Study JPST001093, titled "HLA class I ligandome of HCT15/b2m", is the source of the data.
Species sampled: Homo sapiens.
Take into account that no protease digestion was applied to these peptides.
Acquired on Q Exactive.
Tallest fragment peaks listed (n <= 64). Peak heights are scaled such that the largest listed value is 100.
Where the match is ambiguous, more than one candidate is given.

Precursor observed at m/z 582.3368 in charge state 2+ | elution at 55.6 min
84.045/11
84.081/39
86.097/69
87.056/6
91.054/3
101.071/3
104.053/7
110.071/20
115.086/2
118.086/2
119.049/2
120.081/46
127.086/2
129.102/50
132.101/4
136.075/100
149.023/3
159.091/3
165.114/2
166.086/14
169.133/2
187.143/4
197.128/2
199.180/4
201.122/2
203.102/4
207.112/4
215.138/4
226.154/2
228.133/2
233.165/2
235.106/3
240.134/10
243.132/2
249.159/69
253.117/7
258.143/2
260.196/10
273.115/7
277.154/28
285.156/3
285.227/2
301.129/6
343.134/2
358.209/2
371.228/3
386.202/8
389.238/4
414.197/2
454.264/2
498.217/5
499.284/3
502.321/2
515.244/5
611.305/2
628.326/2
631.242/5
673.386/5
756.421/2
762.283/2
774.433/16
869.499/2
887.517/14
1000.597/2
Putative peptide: YLITGNLEKL - 0.99
PTMs: none | Monoisotopic mass: 1162.6598 Da | Share of listed intensity explained: 65% | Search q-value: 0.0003 | Order taken from the database: G5-N6
Labelled peaks:
- immonium E-18, 84.05
- immonium K-17, 84.08
- immonium L/I, 86.10
- immonium N, 87.06
- y1, 132.10
- immonium Y, 136.08
- internal IT-28, 187.14
- internal IT-18, 197.13
- internal IT, 215.14
- internal NL, 228.13
- internal EK-18, 240.13
- internal LE, 243.13
- a2, 249.16
- internal EK, 258.14
- y2, 260.20
- b2, 277.15
- internal GNL, 285.16
- y3-18, 371.23
- internal ITGN, 386.20
- y3, 389.24
- internal GNLE, 414.20
- y4, 502.32
- y6, 673.39
- y7-18, 756.42
- y7, 774.43
- y8-18, 869.50
- y8, 887.52
- y9, 1000.60